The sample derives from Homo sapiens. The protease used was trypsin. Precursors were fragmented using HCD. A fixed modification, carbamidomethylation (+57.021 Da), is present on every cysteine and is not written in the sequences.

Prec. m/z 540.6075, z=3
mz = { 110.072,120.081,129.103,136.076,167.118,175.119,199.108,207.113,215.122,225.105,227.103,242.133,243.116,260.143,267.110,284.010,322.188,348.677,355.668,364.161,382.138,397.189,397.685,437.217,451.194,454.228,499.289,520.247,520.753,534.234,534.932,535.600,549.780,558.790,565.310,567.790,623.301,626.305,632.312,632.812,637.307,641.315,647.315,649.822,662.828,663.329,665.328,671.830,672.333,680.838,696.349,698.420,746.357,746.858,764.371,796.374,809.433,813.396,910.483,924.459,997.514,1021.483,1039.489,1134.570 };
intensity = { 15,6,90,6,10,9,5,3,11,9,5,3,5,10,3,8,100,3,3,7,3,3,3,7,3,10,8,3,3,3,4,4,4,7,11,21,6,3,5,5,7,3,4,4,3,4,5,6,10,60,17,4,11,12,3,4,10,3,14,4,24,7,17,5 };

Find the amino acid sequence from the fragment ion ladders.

The neutral mass is 1618.801 Da for the 3+ precursor at m/z 540.6075.

The y ions, taken from the C-terminus, build up from water plus a proton (19.018):
y1 175.119: +156.101 = R
y2 322.188: +147.069 = F
y3 437.217: +115.029 = D
y4 565.310: +128.093 = K
y5 696.349: +131.039 = M
y6 809.433: +113.084 = L/I
y7 910.483: +101.050 = T
y8 997.514: +87.031 = S
y9 1134.570: +137.056 = H
Gap from the last y ion to MH+: 485.24 = an open gap

With a proton (1.007) as the starting point, the b ladder from the N-terminus reads:
b2 260.143: +259.136 = a mass that would fit K + M
b? 623.301: +363.158 = an open gap
b? 924.459: +301.158 = an open gap

Joining the ladders at b 260.143 and y 1134.570: 226.10 = a mass that would fit E + P

Together the steps give <259.136><226.10>HSTLMKDFR, with each open stretch written as its mass. L is written for L/I.

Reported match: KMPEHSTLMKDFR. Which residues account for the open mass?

259.136: KM, 259.135 by calculation
226.10: PE, 226.095 by calculation
The peptide's calculated mass is 1618.796 Da.

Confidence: secure, 99%
What each peak is: 110.072 = immonium H | 120.081 = immonium F | 175.119 = y1 | 199.108 = PE-CO internal | 227.103 = PE internal | 242.133 = b2-H2O | 243.116 = b2-NH3 | 260.143 = b2 | 267.110 = EH internal | 322.188 = y2 | 348.677 = y5++ | 355.668 = b6++ | 364.161 = PEH internal | 397.189 = b7-H2O++ | 437.217 = y3 | 451.194 = PEHS internal | 454.228 = y11+++ | 534.932 = precursor-NH3+++ | 558.790 = y9-H2O++ | 565.310 = y4 | 567.790 = y9++ | 623.301 = b5 | 632.312 = y10++ | 632.812 = y10++ M+1 | 649.822 = b11++ | 665.328 = PEHSTL internal | 671.830 = y11-H2O++ | 680.838 = y11++ | 696.349 = y5 | 746.357 = y12++ | 746.858 = y12++ M+1 | 809.433 = y6 | 910.483 = y7 | 924.459 = b8 | 997.514 = y8 | 1134.570 = y9